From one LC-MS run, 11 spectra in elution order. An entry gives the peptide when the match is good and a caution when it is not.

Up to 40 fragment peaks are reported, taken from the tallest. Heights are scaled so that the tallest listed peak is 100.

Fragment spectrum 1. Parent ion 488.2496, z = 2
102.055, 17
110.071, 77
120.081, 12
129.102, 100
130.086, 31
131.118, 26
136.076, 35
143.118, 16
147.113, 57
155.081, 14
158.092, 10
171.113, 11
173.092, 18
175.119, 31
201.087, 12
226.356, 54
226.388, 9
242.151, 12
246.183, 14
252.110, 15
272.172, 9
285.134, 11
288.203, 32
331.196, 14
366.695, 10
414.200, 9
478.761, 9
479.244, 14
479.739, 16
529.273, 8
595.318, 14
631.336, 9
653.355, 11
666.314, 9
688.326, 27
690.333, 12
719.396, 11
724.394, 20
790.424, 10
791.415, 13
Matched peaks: 175.119 = y1 +R, 272.172 = y2 +P, 653.355 = y5 +LHM, 724.394 = y6 +A, 252.110 = b2 +NH, 158.092 = y1-NH3, 479.244 = precursor-H2O^2, 479.739 = precursor-NH3^2, 110.071 = imm. H
Candidate sequences:
1) NHALHMPR, 95%
Modified residues: none
Elemental formula: C41H66N16O10S
Monoisotopic mass: 974.4869 Da
Bonds covered: 4 of 7
Protein match: Protein phosphatase 1 regulatory subunit 3D (PPP1R3D, O95685)
Protein positions: 281-288

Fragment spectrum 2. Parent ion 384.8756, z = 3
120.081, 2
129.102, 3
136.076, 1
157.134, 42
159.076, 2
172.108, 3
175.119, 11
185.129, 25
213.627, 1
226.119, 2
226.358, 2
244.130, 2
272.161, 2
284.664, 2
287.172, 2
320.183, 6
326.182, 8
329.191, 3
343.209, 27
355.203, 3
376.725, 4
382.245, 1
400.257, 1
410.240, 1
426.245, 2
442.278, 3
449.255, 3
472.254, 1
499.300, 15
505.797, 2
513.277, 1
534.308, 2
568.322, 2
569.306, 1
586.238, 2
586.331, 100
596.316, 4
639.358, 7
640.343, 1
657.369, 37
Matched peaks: 175.119 = y1 +R, 329.191 = y3 +PG, 426.245 = y4 +P, 213.627 = y4^2, 513.277 = y5 +S, 472.254 = b4, 569.306 = b5 +P, 640.343 = b6 +A
Candidate sequences:
1) SLRDPASPPGR, 90%
Modified residues: none
Elemental formula: C48H81N17O16
Monoisotopic mass: 1151.6047 Da
Bonds covered: 6 of 10
Protein match: DENN domain-containing protein 4B (DENND4B, O75064)
Protein positions: 947-957
Likely co-fragmented peptide: LASGVPAR, charge 2, m/z 385.73; its peaks: 185.129 = b2, 272.161 = b3, 343.209 = y3, 442.278 = y4, 499.300 = y5, 586.331 = y6, 657.369 = y7

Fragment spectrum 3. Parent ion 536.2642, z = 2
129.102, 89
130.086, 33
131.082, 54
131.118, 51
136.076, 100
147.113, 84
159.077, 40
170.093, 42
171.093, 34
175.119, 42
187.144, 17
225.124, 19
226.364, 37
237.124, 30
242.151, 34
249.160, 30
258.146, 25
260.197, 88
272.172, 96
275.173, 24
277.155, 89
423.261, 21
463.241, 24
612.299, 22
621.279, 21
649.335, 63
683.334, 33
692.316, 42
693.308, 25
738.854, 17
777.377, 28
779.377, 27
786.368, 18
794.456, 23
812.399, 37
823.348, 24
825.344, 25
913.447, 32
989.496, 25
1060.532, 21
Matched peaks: 147.113 = y1 +K, 275.173 = y2 +Q, 649.335 = y6, 812.399 = y7 +Y, 913.447 = y8 +T, 159.077 = b2 +SA, 129.102 = y1-H2O, 130.086 = y1-NH3, 258.146 = y2-NH3, 131.082 = a2, 136.076 = imm. Y
Candidate sequences:
1) SATYSVGMQK, 90%
Modified residues: none
Elemental formula: C45H74N12O16S
Monoisotopic mass: 1070.5066 Da
Bonds covered: 5 of 9

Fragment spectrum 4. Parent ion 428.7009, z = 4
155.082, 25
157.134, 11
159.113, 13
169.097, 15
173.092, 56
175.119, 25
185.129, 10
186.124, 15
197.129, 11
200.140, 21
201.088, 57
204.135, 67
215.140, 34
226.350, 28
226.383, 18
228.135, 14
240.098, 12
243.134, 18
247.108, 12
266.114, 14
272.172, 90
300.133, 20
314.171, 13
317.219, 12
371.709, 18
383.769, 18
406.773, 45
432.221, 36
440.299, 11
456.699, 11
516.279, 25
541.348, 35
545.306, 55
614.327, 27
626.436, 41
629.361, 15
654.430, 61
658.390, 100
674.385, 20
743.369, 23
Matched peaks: 456.699 = y7-NH3^2, 240.098 = b2-H2O
Candidate sequences:
1) EQQHFLQDC(cam)HELK, 60%

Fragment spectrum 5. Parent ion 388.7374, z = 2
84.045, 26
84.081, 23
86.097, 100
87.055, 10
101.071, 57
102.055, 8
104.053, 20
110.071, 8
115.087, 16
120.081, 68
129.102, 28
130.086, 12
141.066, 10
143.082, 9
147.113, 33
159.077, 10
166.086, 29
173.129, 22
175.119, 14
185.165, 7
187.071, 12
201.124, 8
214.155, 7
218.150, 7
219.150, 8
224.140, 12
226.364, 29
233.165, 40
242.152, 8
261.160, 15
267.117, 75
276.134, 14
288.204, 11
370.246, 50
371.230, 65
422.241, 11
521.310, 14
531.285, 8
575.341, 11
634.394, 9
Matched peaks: 147.113 = y1 +K, 422.241 = y3 +FQ, 521.310 = y4 +V, 261.160 = y4^2, 634.394 = y5 +I, 143.082 = b2 +AA, 129.102 = y1-H2O, 130.086 = y1-NH3, 115.087 = a2, 84.045 = imm. Q-NH3, 84.081 = imm. K-NH3, 86.097 = imm. L/I, 101.071 = imm. Q, 120.081 = imm. F
Candidate sequences:
1) AAIVFQK, 95%
Modified residues: none
Elemental formula: C37H61N9O9
Monoisotopic mass: 775.4592 Da
Bonds covered: 4 of 6

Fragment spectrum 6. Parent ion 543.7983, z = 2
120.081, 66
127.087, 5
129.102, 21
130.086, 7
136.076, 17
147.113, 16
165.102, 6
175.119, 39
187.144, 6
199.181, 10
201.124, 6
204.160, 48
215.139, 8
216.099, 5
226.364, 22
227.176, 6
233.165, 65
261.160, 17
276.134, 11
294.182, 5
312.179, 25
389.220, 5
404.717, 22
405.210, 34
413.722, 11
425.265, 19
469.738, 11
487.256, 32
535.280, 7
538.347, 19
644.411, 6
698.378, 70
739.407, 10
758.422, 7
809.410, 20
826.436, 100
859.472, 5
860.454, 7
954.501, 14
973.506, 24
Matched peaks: 175.119 = y1 +R, 312.179 = y2 +H, 425.265 = y3 +L, 538.347 = y4 +L, 698.378 = y5 +C(cam), 826.436 = y6 +Q, 413.722 = y6^2, 973.506 = y7 +F, 487.256 = y7^2, 261.160 = b2 +LF, 389.220 = b3 +Q, 809.410 = y6-NH3, 405.210 = y6-NH3^2, 233.165 = a2, 535.280 = precursor-NH3^2, 199.181 = internal-LL-CO, 227.176 = internal-LL, 276.134 = internal-FQ, 120.081 = imm. F
Candidate sequences:
1) LFQC(cam)LLHR, 99%
Modified residues: carbamidomethylation on C4
Elemental formula: C49H79N15O11S
Monoisotopic mass: 1085.5804 Da
Bonds covered: 7 of 7
Protein match: X-ray repair cross-complementing protein 5 (XRCC5, P13010)
Protein positions: 490-497

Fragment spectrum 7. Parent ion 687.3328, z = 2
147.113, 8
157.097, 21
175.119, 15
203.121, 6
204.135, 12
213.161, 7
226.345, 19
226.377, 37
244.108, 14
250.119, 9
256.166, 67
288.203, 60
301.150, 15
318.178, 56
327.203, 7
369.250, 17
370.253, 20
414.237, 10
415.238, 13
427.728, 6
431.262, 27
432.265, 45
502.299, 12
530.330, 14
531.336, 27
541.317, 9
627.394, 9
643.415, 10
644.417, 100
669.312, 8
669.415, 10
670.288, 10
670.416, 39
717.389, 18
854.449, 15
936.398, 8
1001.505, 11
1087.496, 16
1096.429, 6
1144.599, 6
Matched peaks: 175.119 = y1 +R, 717.389 = y6, 854.449 = y7 +H, 427.728 = y7^2, 244.108 = b2 +GW
Candidate sequences:
1) GWEFHSVELNR, 90%
Modified residues: none
Elemental formula: C62H88N18O18
Monoisotopic mass: 1372.6524 Da
Bonds covered: 4 of 10
Protein match: Endosome/lysosome-associated apoptosis and autophagy regulator 1 (ELAPOR1, Q6UXG2)
Protein positions: 227-237

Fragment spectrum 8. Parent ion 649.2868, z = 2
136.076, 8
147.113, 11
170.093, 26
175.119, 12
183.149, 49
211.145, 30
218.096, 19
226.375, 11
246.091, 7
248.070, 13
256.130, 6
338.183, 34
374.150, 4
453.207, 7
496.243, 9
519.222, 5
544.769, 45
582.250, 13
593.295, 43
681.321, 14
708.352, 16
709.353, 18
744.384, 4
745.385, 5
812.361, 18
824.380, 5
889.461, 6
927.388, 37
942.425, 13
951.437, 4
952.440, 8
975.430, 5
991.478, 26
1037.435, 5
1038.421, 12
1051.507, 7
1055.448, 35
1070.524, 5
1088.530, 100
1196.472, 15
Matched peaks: 175.119 = y1 +R, 708.352 = y6, 951.437 = y8 +QD, 248.070 = b2 +SC(cam), 593.295 = y5-H2O
Candidate sequences:
1) SC(cam)VQDPMASFR, 90%
Modified residues: carbamidomethylation on C2
Elemental formula: C53H84N16O18S2
Monoisotopic mass: 1296.5591 Da
Bonds covered: 4 of 10
Protein match: Protein TANC2 (TANC2, Q9HCD6)
Protein positions: 506-516

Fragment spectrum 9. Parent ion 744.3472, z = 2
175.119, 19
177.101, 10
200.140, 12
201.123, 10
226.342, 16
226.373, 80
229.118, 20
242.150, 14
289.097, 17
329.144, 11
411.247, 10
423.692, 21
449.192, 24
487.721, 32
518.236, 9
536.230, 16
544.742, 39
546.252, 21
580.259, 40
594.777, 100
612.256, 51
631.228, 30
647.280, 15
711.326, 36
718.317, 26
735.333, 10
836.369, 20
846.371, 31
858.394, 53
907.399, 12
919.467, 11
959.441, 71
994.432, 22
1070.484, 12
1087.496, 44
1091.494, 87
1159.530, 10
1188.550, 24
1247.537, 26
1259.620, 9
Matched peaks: 175.119 = y1 +R, 836.369 = y6, 994.432 = y8 +SA, 1091.494 = y9 +P, 546.252 = y9^2, 1188.550 = y10 +P, 594.777 = y10^2, 229.118 = b2 +ID, 201.123 = a2
Candidate sequences:
1) IDAPPSASVEWC(cam)R, 90%
Modified residues: carbamidomethylation on C12
Elemental formula: C64H98N18O21S
Monoisotopic mass: 1486.6875 Da
Bonds covered: 6 of 12
Protein match: DENN domain-containing protein 4C (DENND4C, Q5VZ89)
Protein positions: 1889-1901

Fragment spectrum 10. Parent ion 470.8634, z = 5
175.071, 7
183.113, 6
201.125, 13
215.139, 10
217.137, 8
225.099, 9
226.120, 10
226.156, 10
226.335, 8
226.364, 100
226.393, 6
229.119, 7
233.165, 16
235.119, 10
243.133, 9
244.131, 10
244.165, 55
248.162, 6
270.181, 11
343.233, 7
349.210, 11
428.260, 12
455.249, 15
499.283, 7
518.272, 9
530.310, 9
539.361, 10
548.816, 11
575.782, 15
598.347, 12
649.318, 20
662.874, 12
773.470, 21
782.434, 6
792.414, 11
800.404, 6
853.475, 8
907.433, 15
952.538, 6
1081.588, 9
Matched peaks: 244.165 = y2 +PK, 343.233 = y3 +V, 539.361 = y5 +PV, 270.181 = y5^2, 773.470 = y7 +PH, 499.283 = y9^2 +SH, 548.816 = y10^2 +V, 598.347 = y11^2 +V, 662.874 = y12^2 +E, 229.119 = b2 +LD, 782.434 = b7, 226.156 = y2-H2O, 201.125 = a2, 530.310 = internal-PHPVV
Candidate sequences:
1) LDKPLTNMLEVVSHPHPVVPK, 99%
Modified residues: none
Elemental formula: C107H176N28O29S
Monoisotopic mass: 2349.2879 Da
Bonds covered: 10 of 20
Protein match: A-kinase anchor protein 13 (AKAP13, Q12802)
Protein positions: 748-768

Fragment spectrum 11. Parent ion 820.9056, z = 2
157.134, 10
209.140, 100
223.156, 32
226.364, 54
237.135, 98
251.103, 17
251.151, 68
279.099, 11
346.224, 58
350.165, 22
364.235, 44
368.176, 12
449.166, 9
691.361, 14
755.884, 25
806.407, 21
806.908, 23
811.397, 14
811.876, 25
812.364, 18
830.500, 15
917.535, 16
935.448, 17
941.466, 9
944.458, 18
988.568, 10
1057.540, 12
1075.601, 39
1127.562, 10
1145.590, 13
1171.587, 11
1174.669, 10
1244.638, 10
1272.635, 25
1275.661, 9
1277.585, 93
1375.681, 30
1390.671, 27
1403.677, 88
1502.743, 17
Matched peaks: 935.448 = y8, 1277.585 = y11 +PMN, 1390.671 = y12 +I, 251.151 = b2 +HL, 364.235 = b3 +I, 346.224 = b3-H2O, 223.156 = a2
Candidate sequences:
1) HLIPMNPNDDSLFK, 60%

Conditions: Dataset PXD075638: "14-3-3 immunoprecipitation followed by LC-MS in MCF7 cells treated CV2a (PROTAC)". The sample analysed here came from Homo sapiens. The study tests whether a molecular glue-based PROTAC (CV2a), linking a 14-3-3/ERα stabilizer to a VHL ligand, stabilizes the 14-3-3/ERα complex in cells. MCF7 cells were treated with vehicle (DMSO) or 10 µM CV2a for 6 or 24 h, and endogenous 14-3-3 was immunoprecipitated and its interactors were profiled by label-free LC-MS/MS. The digest was prepared with trypsin. Mass spectrometer Orbitrap Exploris 480, fragmentation HCD.